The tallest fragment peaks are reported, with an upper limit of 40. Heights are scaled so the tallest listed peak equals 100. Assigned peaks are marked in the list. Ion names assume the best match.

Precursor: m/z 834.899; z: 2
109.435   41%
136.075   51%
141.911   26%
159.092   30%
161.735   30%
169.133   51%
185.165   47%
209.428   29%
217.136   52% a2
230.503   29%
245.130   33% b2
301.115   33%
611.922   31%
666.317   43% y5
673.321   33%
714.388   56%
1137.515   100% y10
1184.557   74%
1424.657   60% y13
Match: IMSSIGEGIDFSQER (confidence 60%)
Precursor neutral mass: 1667.783 Da

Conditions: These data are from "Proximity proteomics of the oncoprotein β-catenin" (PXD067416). The sample was taken from Homo sapiens. Conditions of this sample: strain: HEK293T; material: cells, streptavidin pull-down of biotinylated proteins; treatment: biotin; dose: 500 µM biotin; time: 0.5 h biotin labelling; medium: DMEM with 10% fetal bovine serum. Enzyme used for proteolysis: trypsin. Recorded with HCD fragmentation (instrument: LTQ Orbitrap Velos).